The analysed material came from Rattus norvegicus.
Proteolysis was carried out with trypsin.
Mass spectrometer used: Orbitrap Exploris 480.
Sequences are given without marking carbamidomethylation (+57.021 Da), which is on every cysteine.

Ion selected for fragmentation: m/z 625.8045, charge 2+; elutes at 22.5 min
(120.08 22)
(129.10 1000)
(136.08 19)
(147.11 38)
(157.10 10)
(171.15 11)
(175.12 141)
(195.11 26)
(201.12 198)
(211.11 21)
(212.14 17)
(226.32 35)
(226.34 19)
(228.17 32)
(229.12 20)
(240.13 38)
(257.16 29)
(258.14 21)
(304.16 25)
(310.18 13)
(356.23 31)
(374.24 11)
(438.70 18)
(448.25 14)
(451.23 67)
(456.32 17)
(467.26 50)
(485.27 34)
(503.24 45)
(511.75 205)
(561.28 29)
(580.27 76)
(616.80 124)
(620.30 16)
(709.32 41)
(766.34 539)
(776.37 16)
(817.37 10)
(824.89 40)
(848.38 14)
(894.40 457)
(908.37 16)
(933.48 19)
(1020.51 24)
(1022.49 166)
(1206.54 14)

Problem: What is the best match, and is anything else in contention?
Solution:
  EVKQGEEFER, 99%

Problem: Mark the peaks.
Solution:
ion	m/z
y6	766.34
y7	894.40
y8(2+)	511.75
a2	201.12
y8	1022.49
y1	175.12
precursor-H2O(2+)	616.80
y4	580.27
y3	451.23
b4-H2O	467.26
y8-NH3(2+)	503.24
y5	709.32
b4	485.27
internal VK	228.17
internal VKQ	356.23
internal KQ	257.16
y9(2+)	561.28
y2	304.16
imm F	120.08
b2-H2O	211.11
b2	229.12
y7-H2O(2+)	438.70

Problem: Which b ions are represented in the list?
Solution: b2 and b4.